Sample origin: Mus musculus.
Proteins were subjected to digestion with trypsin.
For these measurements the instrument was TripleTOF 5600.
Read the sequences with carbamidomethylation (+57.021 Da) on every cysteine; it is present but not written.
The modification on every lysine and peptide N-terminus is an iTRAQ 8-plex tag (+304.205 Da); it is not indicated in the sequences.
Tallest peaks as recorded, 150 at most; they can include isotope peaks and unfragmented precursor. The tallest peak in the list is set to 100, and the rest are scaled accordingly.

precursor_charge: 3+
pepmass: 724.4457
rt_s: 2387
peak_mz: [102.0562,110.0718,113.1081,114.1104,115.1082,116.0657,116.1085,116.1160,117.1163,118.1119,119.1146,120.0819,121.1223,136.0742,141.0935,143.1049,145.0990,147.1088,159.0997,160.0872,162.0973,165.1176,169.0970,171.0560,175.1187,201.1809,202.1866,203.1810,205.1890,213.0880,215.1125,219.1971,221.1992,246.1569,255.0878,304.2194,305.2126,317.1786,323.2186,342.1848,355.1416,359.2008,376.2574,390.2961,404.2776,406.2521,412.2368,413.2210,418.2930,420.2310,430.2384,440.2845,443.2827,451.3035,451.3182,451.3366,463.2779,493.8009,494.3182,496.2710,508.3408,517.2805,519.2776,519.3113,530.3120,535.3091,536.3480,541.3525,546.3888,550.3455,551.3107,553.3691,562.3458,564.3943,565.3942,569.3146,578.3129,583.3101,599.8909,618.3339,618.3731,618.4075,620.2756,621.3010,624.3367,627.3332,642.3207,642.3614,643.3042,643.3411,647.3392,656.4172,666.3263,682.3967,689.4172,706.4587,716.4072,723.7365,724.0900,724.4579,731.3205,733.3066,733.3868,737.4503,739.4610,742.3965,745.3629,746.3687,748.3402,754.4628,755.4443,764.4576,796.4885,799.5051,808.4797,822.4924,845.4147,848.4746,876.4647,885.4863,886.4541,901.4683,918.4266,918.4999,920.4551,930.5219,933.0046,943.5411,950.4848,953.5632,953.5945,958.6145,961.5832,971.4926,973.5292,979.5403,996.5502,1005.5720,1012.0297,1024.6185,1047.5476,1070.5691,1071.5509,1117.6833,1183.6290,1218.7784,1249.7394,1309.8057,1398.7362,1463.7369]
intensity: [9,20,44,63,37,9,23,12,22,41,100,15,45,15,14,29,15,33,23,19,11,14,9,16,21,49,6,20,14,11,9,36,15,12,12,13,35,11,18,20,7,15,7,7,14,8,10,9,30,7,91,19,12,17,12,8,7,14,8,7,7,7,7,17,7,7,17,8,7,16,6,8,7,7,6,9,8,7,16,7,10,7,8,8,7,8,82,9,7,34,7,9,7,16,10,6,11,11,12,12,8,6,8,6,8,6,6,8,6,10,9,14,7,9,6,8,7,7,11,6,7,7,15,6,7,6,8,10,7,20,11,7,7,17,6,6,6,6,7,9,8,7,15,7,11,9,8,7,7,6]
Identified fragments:
mz,ion
175.1187,y1 +R
799.5051,y7
953.5632,y9 +PG
1024.6185,y10 +A
404.2776,b1 +V
519.3113,b2 +D
618.3731,b3 +V
1218.7784,b6 +PKA
102.0562,imm(E)
305.2126,intact tag
113.1081,tag reporter
114.1104,tag reporter
115.1082,tag reporter
116.1085,tag reporter
116.1160,tag reporter
117.1163,tag reporter
118.1119,tag reporter
119.1146,tag reporter
121.1223,tag reporter
Matches: {"VDVPKAPGLGLVLER": "90%"}
Modified residues: only the fixed ones; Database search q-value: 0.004; Source protein: Pseudouridylate synthase 1 homolog (Pus1, Q9WU56); Residues: 319-333; Precursor neutral mass: 2170.315 Da